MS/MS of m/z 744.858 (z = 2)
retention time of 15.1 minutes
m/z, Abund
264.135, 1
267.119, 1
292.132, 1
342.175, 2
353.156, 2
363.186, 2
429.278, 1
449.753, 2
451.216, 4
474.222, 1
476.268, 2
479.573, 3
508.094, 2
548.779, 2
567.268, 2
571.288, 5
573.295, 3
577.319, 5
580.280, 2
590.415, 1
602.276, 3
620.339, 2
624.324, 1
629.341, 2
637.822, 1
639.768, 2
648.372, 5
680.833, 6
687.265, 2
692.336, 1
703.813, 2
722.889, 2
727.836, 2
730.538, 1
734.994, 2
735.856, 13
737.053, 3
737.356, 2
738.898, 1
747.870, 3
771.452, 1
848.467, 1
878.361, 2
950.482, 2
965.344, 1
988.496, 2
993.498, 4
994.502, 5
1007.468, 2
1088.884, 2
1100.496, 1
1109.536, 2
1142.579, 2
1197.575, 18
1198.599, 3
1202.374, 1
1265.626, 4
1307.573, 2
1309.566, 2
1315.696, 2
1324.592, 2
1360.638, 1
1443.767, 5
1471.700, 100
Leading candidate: QYGFC[Carbamidomethyl]K[Carbamidomethyl]ATLSEK
ID confidence: 0.70
Alternative assignments: none of these (prob. 0.30)
Annotation: 363.186 -> y3+, 476.268 -> y4+, 577.319 -> y5+, 993.498 -> y8+, 1197.575 -> y10+, 1360.638 -> y11+, 680.833 -> y11++, 292.132 -> b2+, 1324.592 -> b11-H2O+, 264.135 -> a2+, 735.856 -> parent-H2O++

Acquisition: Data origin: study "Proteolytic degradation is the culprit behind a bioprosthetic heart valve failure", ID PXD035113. This sample is of Homo sapiens origin. Protein cleavage by trypsin. Acquisition instrument: maXis.